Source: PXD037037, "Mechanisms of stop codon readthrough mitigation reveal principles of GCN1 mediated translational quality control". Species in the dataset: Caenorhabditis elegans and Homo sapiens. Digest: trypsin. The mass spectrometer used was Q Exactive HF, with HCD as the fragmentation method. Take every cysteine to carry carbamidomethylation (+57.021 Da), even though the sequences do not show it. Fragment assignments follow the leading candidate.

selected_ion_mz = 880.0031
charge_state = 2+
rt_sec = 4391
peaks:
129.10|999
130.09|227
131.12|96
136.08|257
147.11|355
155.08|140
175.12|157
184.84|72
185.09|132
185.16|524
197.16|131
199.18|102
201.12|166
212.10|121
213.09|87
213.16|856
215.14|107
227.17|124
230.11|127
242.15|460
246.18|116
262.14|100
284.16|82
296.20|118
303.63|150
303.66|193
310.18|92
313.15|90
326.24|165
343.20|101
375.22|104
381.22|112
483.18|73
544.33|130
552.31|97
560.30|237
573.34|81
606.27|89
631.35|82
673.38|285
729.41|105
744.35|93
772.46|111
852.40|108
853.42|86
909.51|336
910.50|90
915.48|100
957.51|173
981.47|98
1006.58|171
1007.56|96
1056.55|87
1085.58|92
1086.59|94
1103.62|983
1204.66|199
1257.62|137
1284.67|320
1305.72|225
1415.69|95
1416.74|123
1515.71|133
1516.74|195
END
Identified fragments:
147.11 → y1 +K
262.14 → y2 +D
375.22 → y3 +L
560.30 → y5 +GQ
673.38 → y6 +I
772.46 → y7 +V
909.51 → y8 +H
1006.58 → y9 +P
1103.62 → y10 +P
552.31 → y10²⁺
1204.66 → y11 +T
1305.72 → y12 +T
213.16 → b2 +VL
326.24 → b3 +L
129.10 → y1-H2O
130.09 → y1-NH3
1086.59 → y10-NH3
1416.74 → y13-NH3
185.16 → a2
199.18 → int(LL-CO)
212.10 → int(QT-H2O)
227.17 → int(LL)
230.11 → int(QT)
242.15 → int(LQ)
343.20 → int(LQT)
544.33 → int(PPHVI)
Putative peptide: VLLQTTPPHVIGQLDK
Confidence: 99%
Chemical formula: C80H135N21O23
Error: -7.0 ppm
Bond coverage: 13 of 15
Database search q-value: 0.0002
Protein match: Zinc transporter 6 (SLC30A6, Q6NXT4)
Neutral mass: 1757.992 Da
Stretches of unproven order: V1-L2, G12-Q13